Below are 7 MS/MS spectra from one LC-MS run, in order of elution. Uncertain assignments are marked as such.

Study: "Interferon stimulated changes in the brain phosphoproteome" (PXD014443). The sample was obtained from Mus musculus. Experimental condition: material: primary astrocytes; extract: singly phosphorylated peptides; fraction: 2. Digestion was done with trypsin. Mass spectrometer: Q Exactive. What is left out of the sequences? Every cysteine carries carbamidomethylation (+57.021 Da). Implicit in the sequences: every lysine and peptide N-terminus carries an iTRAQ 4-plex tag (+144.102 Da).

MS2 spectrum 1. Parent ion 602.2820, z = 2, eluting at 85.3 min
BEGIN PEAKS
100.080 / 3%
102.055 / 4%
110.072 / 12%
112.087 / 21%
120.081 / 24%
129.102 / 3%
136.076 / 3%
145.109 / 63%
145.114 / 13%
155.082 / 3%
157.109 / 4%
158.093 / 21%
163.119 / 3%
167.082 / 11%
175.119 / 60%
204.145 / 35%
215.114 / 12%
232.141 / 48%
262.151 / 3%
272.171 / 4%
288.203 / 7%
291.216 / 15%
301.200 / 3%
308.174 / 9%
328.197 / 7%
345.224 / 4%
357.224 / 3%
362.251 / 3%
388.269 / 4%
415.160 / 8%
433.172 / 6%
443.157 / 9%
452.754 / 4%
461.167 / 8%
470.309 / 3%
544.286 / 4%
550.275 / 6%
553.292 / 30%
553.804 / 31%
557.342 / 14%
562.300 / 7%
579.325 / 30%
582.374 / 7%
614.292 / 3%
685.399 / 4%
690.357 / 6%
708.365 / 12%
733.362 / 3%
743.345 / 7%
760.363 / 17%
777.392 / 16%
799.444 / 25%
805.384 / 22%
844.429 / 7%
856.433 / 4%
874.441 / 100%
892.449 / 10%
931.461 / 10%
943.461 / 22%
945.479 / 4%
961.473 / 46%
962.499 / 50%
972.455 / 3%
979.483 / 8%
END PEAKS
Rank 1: SPS(ph)ESFIGR
Assignment confidence: tentative
Other possibilities: S(ph)PSESFIGR (tentative)
Taxon: Mus musculus; Observed mass: 1202.549 Da
Fragment assignments for the first candidate: [(175.119, "y1"), (345.224, "y3"), (579.325, "y5"), (708.365, "y6"), (232.141, "b1"), (157.109, "y1-H2O"), (158.093, "y1-NH3"), (215.114, "y2-NH3"), (328.197, "y3-NH3"), (562.300, "y5-NH3"), (690.357, "y6-H2O"), (777.392, "y7-H3PO4"), (614.292, "b5-H3PO4"), (874.441, "b7-H3PO4"), (931.461, "b8-H3PO4"), (204.145, "a1"), (301.200, "a2"), (553.292, "precursor-H3PO4²⁺"), (102.055, "imm. E"), (112.087, "imm. R-NH3"), (120.081, "imm. F"), (145.109, "cleaved tag")]

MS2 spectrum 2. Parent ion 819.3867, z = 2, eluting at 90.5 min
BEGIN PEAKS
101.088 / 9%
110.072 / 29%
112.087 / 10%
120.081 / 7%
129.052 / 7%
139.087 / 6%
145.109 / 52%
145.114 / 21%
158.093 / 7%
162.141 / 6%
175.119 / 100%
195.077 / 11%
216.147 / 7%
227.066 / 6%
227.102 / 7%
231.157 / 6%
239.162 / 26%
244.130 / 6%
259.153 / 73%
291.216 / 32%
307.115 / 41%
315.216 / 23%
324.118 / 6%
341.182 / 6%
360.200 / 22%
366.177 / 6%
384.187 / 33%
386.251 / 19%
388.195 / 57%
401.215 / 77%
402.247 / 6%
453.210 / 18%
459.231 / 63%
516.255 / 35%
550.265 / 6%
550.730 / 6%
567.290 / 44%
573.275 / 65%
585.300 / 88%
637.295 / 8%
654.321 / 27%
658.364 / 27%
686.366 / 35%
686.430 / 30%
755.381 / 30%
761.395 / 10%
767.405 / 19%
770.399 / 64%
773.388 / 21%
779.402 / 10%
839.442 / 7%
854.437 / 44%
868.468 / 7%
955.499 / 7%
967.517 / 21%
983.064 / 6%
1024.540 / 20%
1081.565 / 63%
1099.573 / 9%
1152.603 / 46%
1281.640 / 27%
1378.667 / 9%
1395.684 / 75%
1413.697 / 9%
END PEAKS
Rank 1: NEAGGLSLS(ph)PSPER
Assignment confidence: good
Other possibilities: NEAGGLSLSPS(ph)PER (speculative)
Modified residues: phosphorylation on S9; Calculated monoisotopic mass: 1636.7580 Da; Error: +0.5 ppm; Share of listed intensity explained: 71%; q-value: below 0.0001; Taxon: Mus musculus; Observed mass: 1636.759 Da
Fragment assignments for the first candidate: [(175.119, "y1"), (401.215, "y3"), (585.300, "y5"), (259.153, "b1"), (388.195, "b2"), (459.231, "b3"), (516.255, "b4"), (573.275, "b5"), (686.366, "b6"), (773.388, "b7"), (158.093, "y1-NH3"), (384.187, "y3-NH3"), (567.290, "y5-H2O"), (654.321, "y6-H3PO4"), (767.405, "y7-H3PO4"), (854.437, "y8-H3PO4"), (967.517, "y9-H3PO4"), (1024.540, "y10-H3PO4"), (1081.565, "y11-H3PO4"), (1152.603, "y12-H3PO4"), (1281.640, "y13-H3PO4"), (755.381, "b7-H2O"), (868.468, "b8-H2O"), (955.499, "b9-H3PO4"), (231.157, "a1"), (360.200, "a2"), (658.364, "a6"), (770.399, "precursor-H3PO4²⁺"), (227.102, "internal PE"), (112.087, "imm. R-NH3"), (145.109, "cleaved tag")]

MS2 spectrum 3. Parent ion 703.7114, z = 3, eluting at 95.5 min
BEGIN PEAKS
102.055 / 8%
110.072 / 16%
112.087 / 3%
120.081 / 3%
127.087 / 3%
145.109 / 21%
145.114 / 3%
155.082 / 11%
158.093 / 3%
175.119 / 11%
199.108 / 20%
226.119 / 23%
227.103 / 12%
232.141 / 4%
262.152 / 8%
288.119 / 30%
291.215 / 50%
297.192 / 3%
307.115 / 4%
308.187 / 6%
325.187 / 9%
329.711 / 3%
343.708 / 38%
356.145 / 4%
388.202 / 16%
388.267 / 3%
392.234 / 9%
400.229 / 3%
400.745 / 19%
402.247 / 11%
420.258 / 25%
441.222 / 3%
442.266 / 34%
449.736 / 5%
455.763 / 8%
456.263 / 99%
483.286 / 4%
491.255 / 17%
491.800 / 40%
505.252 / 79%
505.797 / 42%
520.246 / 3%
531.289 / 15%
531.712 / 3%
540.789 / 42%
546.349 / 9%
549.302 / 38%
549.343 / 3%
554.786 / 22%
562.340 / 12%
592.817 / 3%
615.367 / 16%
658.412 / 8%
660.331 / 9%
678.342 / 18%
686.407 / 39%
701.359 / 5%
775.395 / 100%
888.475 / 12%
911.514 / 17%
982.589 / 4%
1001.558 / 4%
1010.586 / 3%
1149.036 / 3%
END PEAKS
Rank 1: KES(ph)APQVLLPEEEK
Assignment confidence: firm
Modified residues: phosphorylation on S3; Calculated monoisotopic mass: 2108.1132 Da; Error: -0.4 ppm; Share of listed intensity explained: 72%; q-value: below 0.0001; Taxon: Mus musculus; Observed mass: 2108.112 Da
Fragment assignments: [(291.215, "y1"), (420.258, "y2"), (549.302, "y3"), (678.342, "y4"), (775.395, "y5"), (388.202, "y5²⁺"), (888.475, "y6"), (1001.558, "y7"), (546.349, "b2"), (441.222, "b5²⁺"), (505.252, "b6²⁺"), (554.786, "b7²⁺"), (402.247, "y2-H2O"), (531.289, "y3-H2O"), (660.331, "y4-H2O"), (615.367, "b3-H3PO4"), (308.187, "b3-H3PO4²⁺"), (686.407, "b4-H3PO4"), (343.708, "b4-H3PO4²⁺"), (392.234, "b5-H3PO4²⁺"), (911.514, "b6-H3PO4"), (456.263, "b6-H3PO4²⁺"), (1010.586, "b7-H3PO4"), (505.797, "b7-H3PO4²⁺"), (562.340, "b8-H3PO4²⁺"), (199.108, "internal PE-CO"), (226.119, "internal PQ"), (227.103, "internal PE"), (325.187, "internal PQV"), (356.145, "internal PEE"), (102.055, "imm. E"), (145.109, "cleaved tag")]

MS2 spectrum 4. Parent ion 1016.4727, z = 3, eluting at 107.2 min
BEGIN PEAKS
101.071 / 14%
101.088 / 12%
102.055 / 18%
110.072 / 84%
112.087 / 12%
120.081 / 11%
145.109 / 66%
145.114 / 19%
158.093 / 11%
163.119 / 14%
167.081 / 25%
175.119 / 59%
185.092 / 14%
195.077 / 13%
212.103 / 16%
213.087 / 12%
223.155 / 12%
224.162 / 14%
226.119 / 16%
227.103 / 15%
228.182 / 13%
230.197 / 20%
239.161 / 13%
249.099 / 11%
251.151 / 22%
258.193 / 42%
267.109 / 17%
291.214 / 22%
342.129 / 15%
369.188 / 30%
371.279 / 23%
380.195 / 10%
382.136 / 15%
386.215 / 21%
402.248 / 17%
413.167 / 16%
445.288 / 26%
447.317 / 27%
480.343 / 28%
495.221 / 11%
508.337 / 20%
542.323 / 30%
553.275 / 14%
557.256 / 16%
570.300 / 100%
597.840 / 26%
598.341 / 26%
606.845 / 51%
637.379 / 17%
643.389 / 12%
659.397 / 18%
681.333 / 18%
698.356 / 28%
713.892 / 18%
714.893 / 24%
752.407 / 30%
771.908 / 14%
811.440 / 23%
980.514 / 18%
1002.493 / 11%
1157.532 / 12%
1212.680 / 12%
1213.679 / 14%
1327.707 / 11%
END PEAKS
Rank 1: LLHEDLDES(ph)DDDVDEKLQPSPNR
Assignment confidence: firm
Modified residues: phosphorylation on S9; Calculated monoisotopic mass: 3046.4012 Da; Error: -1.6 ppm; Share of listed intensity explained: 76%; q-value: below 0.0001; Taxon: Mus musculus; Observed mass: 3046.396 Da
Fragment assignments: [(175.119, "y1"), (386.215, "y3"), (570.300, "y5"), (698.356, "y6"), (811.440, "y7"), (542.323, "y8²⁺"), (1212.680, "y9"), (606.845, "y9²⁺"), (1327.707, "y10"), (713.892, "y11²⁺"), (258.193, "b1"), (371.279, "b2"), (508.337, "b3"), (637.379, "b4"), (752.407, "b5"), (980.514, "b7"), (158.093, "y1-NH3"), (369.188, "y3-NH3"), (553.275, "y5-NH3"), (681.333, "y6-NH3"), (597.840, "y9-H2O²⁺"), (230.197, "a1"), (480.343, "a3"), (167.081, "internal PS-H2O"), (185.092, "internal PS"), (212.103, "internal PN"), (223.155, "internal LH-CO"), (226.119, "internal QP"), (249.099, "internal HE-H2O"), (251.151, "internal LH"), (267.109, "internal HE"), (380.195, "internal LHE"), (382.136, "internal HED"), (402.248, "internal EK"), (495.221, "internal LHED"), (643.389, "internal EKLQ"), (101.071, "imm. Q"), (102.055, "imm. E"), (110.072, "imm. H"), (112.087, "imm. R-NH3"), (145.109, "cleaved tag"), (598.341, "y9-H2O²⁺ iso1"), (1213.679, "y9 iso1")]

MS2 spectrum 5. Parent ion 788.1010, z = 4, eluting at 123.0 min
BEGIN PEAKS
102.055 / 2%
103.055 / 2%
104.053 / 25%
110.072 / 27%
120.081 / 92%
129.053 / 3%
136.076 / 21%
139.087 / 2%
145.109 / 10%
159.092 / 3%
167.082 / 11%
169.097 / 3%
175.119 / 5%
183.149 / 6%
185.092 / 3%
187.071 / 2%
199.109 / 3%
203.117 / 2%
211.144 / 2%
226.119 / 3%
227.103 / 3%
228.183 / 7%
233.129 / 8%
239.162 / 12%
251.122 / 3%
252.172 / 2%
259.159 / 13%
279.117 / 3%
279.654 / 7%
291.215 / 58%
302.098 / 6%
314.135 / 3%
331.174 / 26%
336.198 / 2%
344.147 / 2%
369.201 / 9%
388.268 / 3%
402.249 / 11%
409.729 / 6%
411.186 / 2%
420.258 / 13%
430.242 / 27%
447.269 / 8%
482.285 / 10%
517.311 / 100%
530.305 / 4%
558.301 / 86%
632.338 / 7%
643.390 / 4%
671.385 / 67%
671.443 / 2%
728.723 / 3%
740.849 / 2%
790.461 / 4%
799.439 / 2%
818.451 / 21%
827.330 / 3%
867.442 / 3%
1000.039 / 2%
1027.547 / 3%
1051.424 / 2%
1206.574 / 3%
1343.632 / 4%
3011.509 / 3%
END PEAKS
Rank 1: ADVQLFMADDAYSHHS(ph)GVDYADPEK
Assignment confidence: good
Modified residues: phosphorylation on S16; Calculated monoisotopic mass: 3148.3729 Da; Error: +0.6 ppm; Share of listed intensity explained: 81%; Observed mass: 3148.375 Da
Fragment assignments: [(291.215, "y1"), (420.258, "y2"), (517.311, "y3"), (259.159, "y3²⁺"), (632.338, "y4"), (331.174, "b2"), (430.242, "b3"), (558.301, "b4"), (671.385, "b5"), (818.451, "b6"), (1206.574, "y10-H3PO4"), (1343.632, "y11-H3PO4"), (740.849, "y12-H3PO4²⁺"), (402.249, "a3"), (530.305, "a4"), (643.390, "a5"), (790.461, "a6"), (187.071, "internal AD"), (199.109, "internal PE-CO"), (227.103, "internal PE"), (251.122, "internal FM-CO"), (279.117, "internal FM"), (302.098, "internal ADD"), (102.055, "imm. E"), (104.053, "imm. M"), (110.072, "imm. H"), (120.081, "imm. F"), (136.076, "imm. Y"), (145.109, "cleaved tag")]

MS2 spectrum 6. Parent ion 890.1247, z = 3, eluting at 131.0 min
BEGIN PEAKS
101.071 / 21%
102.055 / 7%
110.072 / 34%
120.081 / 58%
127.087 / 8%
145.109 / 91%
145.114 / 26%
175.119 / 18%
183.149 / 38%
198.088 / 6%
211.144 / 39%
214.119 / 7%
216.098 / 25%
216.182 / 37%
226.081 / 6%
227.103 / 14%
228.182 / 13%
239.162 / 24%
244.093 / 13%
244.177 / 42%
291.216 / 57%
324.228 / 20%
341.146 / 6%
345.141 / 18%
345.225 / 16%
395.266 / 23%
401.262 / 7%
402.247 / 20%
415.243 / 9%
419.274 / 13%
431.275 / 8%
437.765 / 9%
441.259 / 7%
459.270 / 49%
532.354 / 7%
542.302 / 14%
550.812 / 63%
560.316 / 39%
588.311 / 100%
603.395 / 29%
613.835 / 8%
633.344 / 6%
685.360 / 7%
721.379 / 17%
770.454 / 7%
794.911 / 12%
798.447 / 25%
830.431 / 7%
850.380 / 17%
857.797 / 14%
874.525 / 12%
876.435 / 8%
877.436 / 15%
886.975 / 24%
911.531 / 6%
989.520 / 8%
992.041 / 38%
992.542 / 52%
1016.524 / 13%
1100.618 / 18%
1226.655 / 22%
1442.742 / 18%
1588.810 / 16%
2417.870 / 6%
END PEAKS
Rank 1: VTNEPILAFSQGS(ph)PERDALQK
Assignment confidence: firm
Modified residues: phosphorylation on S13; Calculated monoisotopic mass: 2667.3513 Da; Error: +0.4 ppm; Share of listed intensity explained: 83%; Taxon: Mus musculus; Observed mass: 2667.352 Da
Fragment assignments: [(291.216, "y1"), (419.274, "y2"), (532.354, "y3"), (603.395, "y4"), (874.525, "y6"), (437.765, "y6²⁺"), (1100.618, "y8"), (550.812, "y8²⁺"), (244.177, "b1"), (345.225, "b2"), (459.270, "b3"), (588.311, "b4"), (685.360, "b5"), (798.447, "b6"), (911.531, "b7"), (401.262, "y2-H2O"), (402.247, "y2-NH3"), (542.302, "y8-NH3²⁺"), (1226.655, "y10-H3PO4"), (613.835, "y10-H3PO4²⁺"), (721.379, "y12-H3PO4²⁺"), (1588.810, "y13-H3PO4"), (794.911, "y13-H3PO4²⁺"), (830.431, "y14-H3PO4²⁺"), (886.975, "y15-H3PO4²⁺"), (992.041, "y17-H3PO4²⁺"), (441.259, "b3-H2O"), (216.182, "a1"), (431.275, "a3"), (560.316, "a4"), (770.454, "a6"), (183.149, "internal PI-CO"), (198.088, "internal TN-H2O"), (211.144, "internal PI"), (216.098, "internal TN"), (226.081, "internal NE-H2O"), (227.103, "internal EP"), (244.093, "internal NE"), (324.228, "internal PIL"), (341.146, "internal NEP"), (345.141, "internal TNE"), (395.266, "internal PILA"), (101.071, "imm. Q"), (102.055, "imm. E"), (120.081, "imm. F"), (145.109, "cleaved tag"), (992.542, "y17-H3PO4²⁺ iso1")]

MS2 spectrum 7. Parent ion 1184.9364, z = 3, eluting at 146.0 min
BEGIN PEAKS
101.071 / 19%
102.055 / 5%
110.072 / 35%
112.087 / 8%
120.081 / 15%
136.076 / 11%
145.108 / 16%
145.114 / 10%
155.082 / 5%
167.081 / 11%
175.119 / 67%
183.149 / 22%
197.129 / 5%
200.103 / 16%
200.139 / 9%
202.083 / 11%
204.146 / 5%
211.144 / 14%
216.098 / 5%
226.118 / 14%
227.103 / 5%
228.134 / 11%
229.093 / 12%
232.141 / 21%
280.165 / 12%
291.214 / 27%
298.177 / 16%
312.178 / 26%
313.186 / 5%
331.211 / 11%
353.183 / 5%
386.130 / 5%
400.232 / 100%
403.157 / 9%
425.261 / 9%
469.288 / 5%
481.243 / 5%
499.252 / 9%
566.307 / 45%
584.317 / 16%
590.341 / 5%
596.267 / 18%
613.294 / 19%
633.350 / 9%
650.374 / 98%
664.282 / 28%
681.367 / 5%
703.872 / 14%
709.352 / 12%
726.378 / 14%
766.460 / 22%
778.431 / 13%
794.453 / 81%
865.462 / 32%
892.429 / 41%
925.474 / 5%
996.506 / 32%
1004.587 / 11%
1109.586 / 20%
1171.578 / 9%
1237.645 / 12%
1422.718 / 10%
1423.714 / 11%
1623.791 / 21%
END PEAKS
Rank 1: SVS(ph)PSPLPLSSNNIAQISNGQQLMSQPQLHR
Assignment confidence: firm
Modified residues: phosphorylation on S3; Calculated monoisotopic mass: 3551.7678 Da; Error: +5.5 ppm; Share of listed intensity explained: 79%; Taxon: Mus musculus; Observed mass: 3551.787 Da
Fragment assignments: [(175.119, "y1"), (312.178, "y2"), (425.261, "y3"), (650.374, "y5"), (778.431, "y6"), (865.462, "y7"), (996.506, "y8"), (1109.586, "y9"), (1237.645, "y10"), (1422.718, "y12"), (1623.791, "y14"), (232.141, "b1"), (331.211, "b2"), (892.429, "b7"), (633.350, "y5-NH3"), (400.232, "b3-H3PO4"), (584.317, "b5-H3PO4"), (664.282, "b5-H2O"), (681.367, "b6-H3PO4"), (794.453, "b7-H3PO4"), (1004.587, "b9-H3PO4"), (1171.578, "b10-H2O"), (204.146, "a1"), (183.149, "internal PL-CO"), (200.103, "internal AQ"), (200.139, "internal NI-CO"), (202.083, "internal SN"), (211.144, "internal PL"), (216.098, "internal SQ"), (226.118, "internal QP"), (228.134, "internal NI"), (229.093, "internal NN"), (280.165, "internal SPL-H2O"), (298.177, "internal SPL"), (313.186, "internal IAQ"), (403.157, "internal SSNN"), (499.252, "internal PLSSN"), (613.294, "internal PLSSNN"), (101.071, "imm. Q"), (110.072, "imm. H"), (112.087, "imm. R-NH3"), (145.108, "cleaved tag"), (1423.714, "y12 iso1")]